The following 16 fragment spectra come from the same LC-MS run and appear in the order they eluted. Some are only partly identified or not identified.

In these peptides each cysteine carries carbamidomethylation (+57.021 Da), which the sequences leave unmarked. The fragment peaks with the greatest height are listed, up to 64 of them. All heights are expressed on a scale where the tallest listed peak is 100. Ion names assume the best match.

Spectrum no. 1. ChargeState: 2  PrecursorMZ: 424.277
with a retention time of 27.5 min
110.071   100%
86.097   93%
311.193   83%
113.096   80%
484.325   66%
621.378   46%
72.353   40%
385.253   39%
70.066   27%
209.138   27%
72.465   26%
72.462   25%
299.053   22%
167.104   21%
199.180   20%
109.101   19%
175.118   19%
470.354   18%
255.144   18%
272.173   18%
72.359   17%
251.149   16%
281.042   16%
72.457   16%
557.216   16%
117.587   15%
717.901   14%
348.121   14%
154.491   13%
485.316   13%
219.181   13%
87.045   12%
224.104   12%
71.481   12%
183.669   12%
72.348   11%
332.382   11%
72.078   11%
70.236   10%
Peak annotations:
175.118: y1 +R
272.173: y2 +P
385.253: y3 +L
484.325: y4 +V
621.378: y5 +H
311.193: y5++
255.144: y2-NH3
199.180: a2
251.149: int. LH
70.066: Imm-P
72.078: Imm-V
86.097: Imm-L/I
110.071: Imm-H
Best hit: ILHVLPR
Reliability: 0.99
Could also be: -

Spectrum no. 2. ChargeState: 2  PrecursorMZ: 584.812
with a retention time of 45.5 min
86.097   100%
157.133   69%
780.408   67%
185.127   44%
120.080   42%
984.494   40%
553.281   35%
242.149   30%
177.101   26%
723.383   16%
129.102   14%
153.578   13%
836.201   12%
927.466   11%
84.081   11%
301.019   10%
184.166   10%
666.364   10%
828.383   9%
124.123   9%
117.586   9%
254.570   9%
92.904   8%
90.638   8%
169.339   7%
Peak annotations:
927.466: y8
984.494: y9 +G
185.127: b2 +IA
242.149: b3 +G
157.133: a2
86.097: Imm-L/I
120.080: Imm-F
Best hit: IAGGRYTFAGR
Reliability: 0.60
Could also be: -

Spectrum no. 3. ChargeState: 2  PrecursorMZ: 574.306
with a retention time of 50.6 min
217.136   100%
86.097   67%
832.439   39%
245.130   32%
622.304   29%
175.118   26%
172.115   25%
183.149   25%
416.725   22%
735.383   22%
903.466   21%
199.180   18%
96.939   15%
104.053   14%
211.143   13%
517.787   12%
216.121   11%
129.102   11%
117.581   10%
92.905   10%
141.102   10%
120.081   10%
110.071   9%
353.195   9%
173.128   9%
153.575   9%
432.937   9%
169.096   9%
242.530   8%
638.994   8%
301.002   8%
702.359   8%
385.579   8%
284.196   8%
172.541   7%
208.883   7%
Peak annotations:
175.118: y1 +R
622.304: y4 +YFH
735.383: y5 +L
832.439: y6 +P
416.725: y6++
903.466: y7 +A
245.130: b2 +MI
217.136: a2
141.102: int. AP-CO
169.096: int. AP
183.149: int. PL-CO
211.143: int. PL
86.097: Imm-L/I
104.053: Imm-M
110.071: Imm-H
120.081: Imm-F
Best hit: MIAPLYFHR
Reliability: 0.99
Could also be: -

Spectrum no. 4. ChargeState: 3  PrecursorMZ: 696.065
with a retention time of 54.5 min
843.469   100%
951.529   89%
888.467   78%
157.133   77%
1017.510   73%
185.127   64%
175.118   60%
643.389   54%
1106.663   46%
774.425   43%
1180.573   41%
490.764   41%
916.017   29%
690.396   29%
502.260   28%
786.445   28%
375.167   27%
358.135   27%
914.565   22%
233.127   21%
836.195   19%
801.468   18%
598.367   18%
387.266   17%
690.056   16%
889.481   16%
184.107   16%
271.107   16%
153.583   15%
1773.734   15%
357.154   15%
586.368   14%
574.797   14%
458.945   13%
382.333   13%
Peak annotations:
175.118: y1 +R
387.266: y3 +LV
786.445: y7
843.469: y8 +G
490.764: y9++ +H
916.017: y17++
951.529: y18++ +A
185.127: b2 +AL
598.367: b6
1106.663: b11
574.797: y11-NH3++
157.133: a2
690.056: precursor-H2O+++
690.396: precursor-NH3+++
Best hit: ALASVRPLLQGHGGNVELVR
Reliability: 0.90
Could also be: -

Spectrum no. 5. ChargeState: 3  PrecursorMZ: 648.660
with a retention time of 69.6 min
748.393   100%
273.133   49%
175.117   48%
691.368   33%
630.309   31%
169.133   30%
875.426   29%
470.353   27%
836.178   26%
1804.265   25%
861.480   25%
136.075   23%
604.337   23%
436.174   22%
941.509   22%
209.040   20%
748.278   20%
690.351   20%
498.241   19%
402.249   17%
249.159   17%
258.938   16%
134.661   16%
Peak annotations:
175.117: y1 +R
402.249: y3 +VQ
604.337: y5 +TT
691.368: y6 +S
748.393: y7 +G
861.480: y8 +L
436.174: b7++
Best hit: LNDMMHELVLGSTTVQR
Reliability: 0.90
Could also be: -

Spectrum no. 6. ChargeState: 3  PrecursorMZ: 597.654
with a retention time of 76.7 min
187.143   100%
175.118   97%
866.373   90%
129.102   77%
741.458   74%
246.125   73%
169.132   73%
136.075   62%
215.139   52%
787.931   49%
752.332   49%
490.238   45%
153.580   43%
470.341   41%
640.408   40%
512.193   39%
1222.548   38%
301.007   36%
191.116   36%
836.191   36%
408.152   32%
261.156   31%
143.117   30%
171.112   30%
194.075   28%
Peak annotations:
175.118: y1 +R
640.408: y6
741.458: y7 +T
490.238: b4
752.332: b6 +FD
866.373: b7 +N
Best hit: RGEFFDNLATGPLVVR
Reliability: 0.90
Could also be: -

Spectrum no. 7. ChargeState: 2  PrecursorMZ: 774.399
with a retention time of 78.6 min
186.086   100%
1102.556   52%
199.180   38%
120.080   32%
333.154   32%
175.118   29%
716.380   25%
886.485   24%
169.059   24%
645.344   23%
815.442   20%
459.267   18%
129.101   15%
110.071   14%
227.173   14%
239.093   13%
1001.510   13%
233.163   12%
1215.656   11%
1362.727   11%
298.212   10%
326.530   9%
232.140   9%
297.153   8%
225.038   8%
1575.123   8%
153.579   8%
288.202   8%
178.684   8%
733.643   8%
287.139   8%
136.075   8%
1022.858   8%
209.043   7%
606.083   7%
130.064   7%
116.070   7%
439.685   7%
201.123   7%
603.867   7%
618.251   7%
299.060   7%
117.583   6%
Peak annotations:
175.118: y1 +R
459.267: y4 +GQV
645.344: y5 +W
716.380: y6 +A
815.442: y7 +V
886.485: y8 +A
1001.510: y9 +D
1102.556: y10 +T
1215.656: y11 +I
1362.727: y12 +F
186.086: b2 +GQ
333.154: b3 +F
169.059: b2-NH3
120.080: Imm-F
Best hit: GQFITDAVAWGQVR
Reliability: 0.99
Could also be: -

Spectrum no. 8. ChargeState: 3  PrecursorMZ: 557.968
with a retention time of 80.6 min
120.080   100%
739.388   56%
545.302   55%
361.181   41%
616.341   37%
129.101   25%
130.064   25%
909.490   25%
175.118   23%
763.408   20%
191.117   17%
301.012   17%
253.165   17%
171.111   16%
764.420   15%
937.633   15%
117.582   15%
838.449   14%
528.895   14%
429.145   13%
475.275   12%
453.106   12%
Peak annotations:
175.118: y1 +R
361.181: y3 +GE
545.302: y5 +AI
616.341: y6 +A
763.408: y7 +F
739.388: b6
838.449: b7 +V
909.490: b8 +A
253.165: b2-NH3
171.111: int. VA
120.080: Imm-F
Best hit: LRPAWDVAFAAIGER
Reliability: 0.99
Could also be: -

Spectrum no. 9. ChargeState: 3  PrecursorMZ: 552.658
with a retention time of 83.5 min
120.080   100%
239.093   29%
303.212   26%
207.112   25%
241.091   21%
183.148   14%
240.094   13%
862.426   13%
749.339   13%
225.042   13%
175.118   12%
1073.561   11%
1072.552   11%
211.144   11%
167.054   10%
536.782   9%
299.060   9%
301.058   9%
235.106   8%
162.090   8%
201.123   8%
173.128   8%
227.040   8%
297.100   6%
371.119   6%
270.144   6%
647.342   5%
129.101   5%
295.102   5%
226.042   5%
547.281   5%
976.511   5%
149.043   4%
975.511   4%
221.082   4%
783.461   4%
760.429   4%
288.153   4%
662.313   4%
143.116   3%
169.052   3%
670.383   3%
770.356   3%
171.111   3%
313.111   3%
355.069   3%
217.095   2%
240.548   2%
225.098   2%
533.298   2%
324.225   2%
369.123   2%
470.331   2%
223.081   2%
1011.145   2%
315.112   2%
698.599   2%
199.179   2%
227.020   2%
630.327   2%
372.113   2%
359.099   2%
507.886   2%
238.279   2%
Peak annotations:
175.118: y1 +R
533.298: y5
647.342: y6 +N
760.429: y7 +L
670.383: b6
783.461: b7 +L
630.327: y6-NH3
Best hit: KELLADLLLNTTGVR
Reliability: 0.90
Could also be: -
Further peaks fit a co-eluting peptide: FSLSFPLLSDEDKR, charge 3, m/z 551.95; its peaks: b2 235.106, y2 303.212, y4 547.281, y6 749.339, y7 862.426, y8 975.511, y9 1072.552

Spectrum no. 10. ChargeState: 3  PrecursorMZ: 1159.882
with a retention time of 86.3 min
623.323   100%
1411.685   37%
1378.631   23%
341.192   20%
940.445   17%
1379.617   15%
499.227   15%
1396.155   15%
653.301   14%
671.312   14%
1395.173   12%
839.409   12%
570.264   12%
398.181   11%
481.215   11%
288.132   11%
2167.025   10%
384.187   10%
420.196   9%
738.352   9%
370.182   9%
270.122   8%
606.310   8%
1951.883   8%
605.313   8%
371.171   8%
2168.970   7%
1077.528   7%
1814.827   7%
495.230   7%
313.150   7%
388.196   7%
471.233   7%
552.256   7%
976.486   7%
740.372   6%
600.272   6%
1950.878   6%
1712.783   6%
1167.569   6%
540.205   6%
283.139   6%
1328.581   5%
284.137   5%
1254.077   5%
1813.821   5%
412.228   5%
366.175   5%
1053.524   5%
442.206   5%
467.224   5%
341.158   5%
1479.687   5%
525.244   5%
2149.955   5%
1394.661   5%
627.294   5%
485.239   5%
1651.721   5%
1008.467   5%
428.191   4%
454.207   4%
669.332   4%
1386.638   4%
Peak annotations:
341.192: y3 +HGK
412.228: y4 +A
623.323: y6 +PN
738.352: y7 +D
839.409: y8 +T
420.196: y8++
940.445: y9 +T
1053.524: y10 +I
1167.569: y11 +N
1411.685: y13 +PF
1712.783: y16 +GED
1813.821: y17 +T
1950.878: y18 +H
1395.173: y27++
1394.661: y13-NH3
1386.638: y27-NH3++
398.181: b4-H2O
499.227: b5-H2O
570.264: b6-H2O
671.312: b7-H2O
270.122: int. TW-H2O
283.139: int. PNA
284.137: int. PW
288.132: int. TW
371.171: int. PWS
428.191: int. PWSG
1814.827: y17 M+1
1951.883: y18 M+1
Best hit: AGTWTATPWSGAGLAVHTGEDPFNITTDPNAHGK
Reliability: 0.45
Could also be: AGTWTATPWSGAGIAVHTGEDPFNITTDPNAHGK (0.45)

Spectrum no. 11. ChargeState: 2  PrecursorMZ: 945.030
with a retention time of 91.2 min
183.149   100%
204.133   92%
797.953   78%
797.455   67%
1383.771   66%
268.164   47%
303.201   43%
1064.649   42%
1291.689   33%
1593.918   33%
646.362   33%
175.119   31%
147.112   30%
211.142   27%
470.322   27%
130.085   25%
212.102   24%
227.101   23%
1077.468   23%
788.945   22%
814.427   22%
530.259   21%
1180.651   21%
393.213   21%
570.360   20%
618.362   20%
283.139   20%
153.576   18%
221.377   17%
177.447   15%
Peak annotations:
147.112: y1 +K
204.133: y2 +G
303.201: y3 +V
570.360: y6 +GPL
1064.649: y10
1383.771: y13 +GFD
1593.918: y15 +PL
797.455: y15++
393.213: b4
130.085: y1-NH3
788.945: y15-NH3++
268.164: a3
183.149: int. IP-CO
211.142: int. IP
530.259: int. PLGFD
797.953: y15++ M+1
Best hit: (pyro)-QAIPLGFDQRPLGPLVGK
Reliability: 0.90
Could also be: -

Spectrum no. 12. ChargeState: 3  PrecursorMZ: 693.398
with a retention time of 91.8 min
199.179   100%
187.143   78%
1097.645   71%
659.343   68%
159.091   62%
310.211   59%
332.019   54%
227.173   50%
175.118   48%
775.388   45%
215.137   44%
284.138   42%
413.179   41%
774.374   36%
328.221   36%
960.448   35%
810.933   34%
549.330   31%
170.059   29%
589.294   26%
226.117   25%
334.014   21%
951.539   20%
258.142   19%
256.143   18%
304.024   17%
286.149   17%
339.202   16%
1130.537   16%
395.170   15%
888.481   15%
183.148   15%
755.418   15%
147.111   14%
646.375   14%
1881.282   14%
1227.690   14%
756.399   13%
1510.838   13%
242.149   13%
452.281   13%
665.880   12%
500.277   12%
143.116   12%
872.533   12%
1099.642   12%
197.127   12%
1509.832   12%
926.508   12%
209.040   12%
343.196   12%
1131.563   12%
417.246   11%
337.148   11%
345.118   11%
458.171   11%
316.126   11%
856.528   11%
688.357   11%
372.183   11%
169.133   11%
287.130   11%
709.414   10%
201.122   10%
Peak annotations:
147.111: y1 +K
646.375: y5
872.533: y7 +LI
1097.645: y9 +PQ
549.330: y9++
1509.832: y12 +PWE
755.418: y12++
926.508: y15++ +TIQ
227.173: b2 +LI
328.221: b3 +T
258.142: y2-H2O
500.277: y4-H2O
810.933: y13-NH3++
310.211: b3-H2O
199.179: a2
339.202: int. IQP
343.196: int. TIQ
395.170: int. PWE-H2O
413.179: int. PWE
452.281: int. PQLI
709.414: int. PQLIKE
159.091: Imm-W
1510.838: y12 M+1
Best hit: LITIQPWEPQLIKEIEK
Reliability: 0.90
Could also be: -

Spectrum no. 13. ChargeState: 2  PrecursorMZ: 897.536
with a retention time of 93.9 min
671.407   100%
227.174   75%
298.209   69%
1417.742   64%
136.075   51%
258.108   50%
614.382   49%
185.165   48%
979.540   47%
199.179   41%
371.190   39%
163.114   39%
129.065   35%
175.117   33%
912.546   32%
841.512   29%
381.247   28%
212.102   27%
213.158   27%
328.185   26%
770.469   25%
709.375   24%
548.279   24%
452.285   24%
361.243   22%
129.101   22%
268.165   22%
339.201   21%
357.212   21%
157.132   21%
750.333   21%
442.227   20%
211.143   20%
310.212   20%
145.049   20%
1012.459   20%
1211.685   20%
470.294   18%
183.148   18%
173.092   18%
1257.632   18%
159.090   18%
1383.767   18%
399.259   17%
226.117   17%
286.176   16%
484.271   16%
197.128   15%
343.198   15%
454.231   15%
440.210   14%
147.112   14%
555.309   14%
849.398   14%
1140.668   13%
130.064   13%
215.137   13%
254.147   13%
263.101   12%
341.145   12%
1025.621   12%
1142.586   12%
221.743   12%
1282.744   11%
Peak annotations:
147.112: y1 +K
361.243: y3 +LT
614.382: y6 +PGV
671.407: y7 +G
770.469: y8 +V
841.512: y9 +A
912.546: y10 +A
1025.621: y11 +I
1140.668: y12 +D
1211.685: y13 +A
1282.744: y14 +A
1383.767: y15 +T
227.174: b2 +LL
298.209: b3 +A
129.101: y1-H2O
199.179: a2
212.102: int. GPG
254.147: int. VGP
258.108: int. AAD
268.165: int. ALT-H2O
286.176: int. ALT
357.212: int. ALTA
371.190: int. AADI
399.259: int. LALT
Best hit: LLALTAADIAAVGPGVLTK
Reliability: 0.99
Could also be: -

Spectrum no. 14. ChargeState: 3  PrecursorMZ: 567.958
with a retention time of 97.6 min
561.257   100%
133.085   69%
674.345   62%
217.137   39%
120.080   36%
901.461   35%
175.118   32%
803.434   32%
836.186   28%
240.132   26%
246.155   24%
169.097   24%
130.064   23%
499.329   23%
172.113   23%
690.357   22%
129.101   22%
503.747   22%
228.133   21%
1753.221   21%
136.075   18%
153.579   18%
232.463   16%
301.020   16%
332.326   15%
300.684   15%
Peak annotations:
175.118: y1 +R
246.155: y2 +A
561.257: y5 +GEE
674.345: y6 +I
901.461: y8 +NL
217.137: a2
240.132: int. PAA
Best hit: MLSPAAMVNLIGEEAR
Reliability: 0.90
Could also be: -

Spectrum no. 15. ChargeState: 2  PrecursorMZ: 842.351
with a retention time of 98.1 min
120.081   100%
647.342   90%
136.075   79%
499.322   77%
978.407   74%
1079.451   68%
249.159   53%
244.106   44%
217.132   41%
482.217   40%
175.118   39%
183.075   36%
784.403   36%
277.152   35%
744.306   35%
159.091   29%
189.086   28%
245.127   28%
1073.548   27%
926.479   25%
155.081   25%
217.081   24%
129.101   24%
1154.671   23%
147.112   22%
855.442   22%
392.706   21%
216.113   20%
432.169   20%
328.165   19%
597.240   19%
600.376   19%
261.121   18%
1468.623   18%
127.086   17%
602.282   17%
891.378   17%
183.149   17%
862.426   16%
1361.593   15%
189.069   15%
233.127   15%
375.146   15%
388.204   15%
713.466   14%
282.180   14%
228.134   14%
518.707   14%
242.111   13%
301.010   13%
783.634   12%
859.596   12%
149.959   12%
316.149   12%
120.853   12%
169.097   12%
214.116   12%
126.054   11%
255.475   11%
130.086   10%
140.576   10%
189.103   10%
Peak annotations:
175.118: y1 +R
482.217: y3 +FC
597.240: y4 +D
744.306: y5 +F
891.378: y6 +F
978.407: y7 +S
1079.451: y8 +T
217.081: b2 +SE
189.086: a2
242.111: int. SGP
120.081: Imm-F
Best hit: SESGPFTSFFDFCR
Reliability: 0.90
Could also be: -
Further peaks fit a co-eluting peptide: GWMGVAIQEITPALAK, charge 2, m/z 842.95; its peaks: y1 147.112, b2 244.106, b3 375.146, b4 432.169, y5 499.322, y11 1154.671

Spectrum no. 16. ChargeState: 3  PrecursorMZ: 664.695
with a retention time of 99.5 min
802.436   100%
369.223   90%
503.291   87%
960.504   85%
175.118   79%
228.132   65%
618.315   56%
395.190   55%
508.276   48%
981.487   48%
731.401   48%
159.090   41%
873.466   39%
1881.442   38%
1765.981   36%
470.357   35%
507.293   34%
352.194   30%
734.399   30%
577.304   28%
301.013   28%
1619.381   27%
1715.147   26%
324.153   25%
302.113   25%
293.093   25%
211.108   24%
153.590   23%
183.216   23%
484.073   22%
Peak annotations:
175.118: y1 +R
503.291: y4 +QLS
618.315: y5 +D
731.401: y6 +I
802.436: y7 +A
873.466: y8 +A
960.504: y9 +S
734.399: y14++
228.132: b2 +LN
211.108: b2-NH3
395.190: b4-NH3
507.293: b5-H2O
508.276: b5-NH3
324.153: int. PPE
Best hit: LNPSLPPEAISAAIDQLSR
Reliability: 0.99
Could also be: -

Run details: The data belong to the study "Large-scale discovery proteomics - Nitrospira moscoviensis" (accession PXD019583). Sample organism: Nitrospira moscoviensis. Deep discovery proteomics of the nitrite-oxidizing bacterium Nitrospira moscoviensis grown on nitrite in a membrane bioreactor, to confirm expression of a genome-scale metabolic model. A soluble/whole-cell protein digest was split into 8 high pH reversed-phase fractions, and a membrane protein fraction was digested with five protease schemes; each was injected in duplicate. The sample: run type: fraction series; strain: M-1; genome: NZ_CP011801.1; material: cells; medium: NOB mineral salts medium with nitrite; setting: membrane bioreactor, steady state; extract: soluble protein fraction, high pH reversed-phase fractionated; fraction: high pH fraction 7. Proteins were subjected to digestion with trypsin. Spectrometer: Q Exactive.